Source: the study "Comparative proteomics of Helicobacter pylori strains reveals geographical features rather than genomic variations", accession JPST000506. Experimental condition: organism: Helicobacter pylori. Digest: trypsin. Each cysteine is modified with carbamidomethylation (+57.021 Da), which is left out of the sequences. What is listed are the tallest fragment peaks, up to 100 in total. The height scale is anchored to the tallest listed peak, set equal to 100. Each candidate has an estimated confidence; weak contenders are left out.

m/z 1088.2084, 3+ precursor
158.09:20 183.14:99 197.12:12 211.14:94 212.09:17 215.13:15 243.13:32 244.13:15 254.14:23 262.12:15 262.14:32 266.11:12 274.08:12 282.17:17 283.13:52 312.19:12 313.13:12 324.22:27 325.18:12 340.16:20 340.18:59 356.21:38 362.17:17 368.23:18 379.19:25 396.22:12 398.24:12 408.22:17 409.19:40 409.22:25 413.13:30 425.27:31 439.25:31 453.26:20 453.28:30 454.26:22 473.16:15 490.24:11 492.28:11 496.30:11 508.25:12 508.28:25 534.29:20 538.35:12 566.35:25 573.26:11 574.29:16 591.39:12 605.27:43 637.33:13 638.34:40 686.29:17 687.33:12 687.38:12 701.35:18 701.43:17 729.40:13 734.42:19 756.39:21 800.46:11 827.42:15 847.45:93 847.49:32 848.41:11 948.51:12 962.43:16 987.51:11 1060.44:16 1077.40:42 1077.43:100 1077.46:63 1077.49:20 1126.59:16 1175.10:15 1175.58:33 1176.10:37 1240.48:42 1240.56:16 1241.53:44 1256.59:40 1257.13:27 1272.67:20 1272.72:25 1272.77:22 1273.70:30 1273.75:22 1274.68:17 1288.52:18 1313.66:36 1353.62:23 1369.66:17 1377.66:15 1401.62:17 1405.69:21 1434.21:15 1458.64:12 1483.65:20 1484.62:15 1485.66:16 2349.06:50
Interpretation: NAPILELYPEMDGRFEDPNLTPLEVFDK
Certainty: 0.90
Also possible: none
Modifications: none | Precursor mass error: +4.0 ppm | Precursor neutral mass: 3261.603 Da | Order not fixed by the main ion series: N1-I4, P9-D17, P18-L20, D27-K28
Peak annotations: 244.13 y2-H2O; 262.14 y2; 379.19 b4-NH3; 396.22 b4; 409.22 y3; 490.24 internal GRFE; 492.28 b5-NH3; 508.28 y4; 637.33 y5; 638.34 b6; 734.42 b7-NH3; 847.45 y7; 948.51 y8; 1256.59 y21 2+; 1257.13 b22 2+; 1272.67 y11; 1313.66 b23 2+; 1369.66 b12-NH3; 1377.66 y23 2+; 1434.21 y24 2+; 2349.06 y20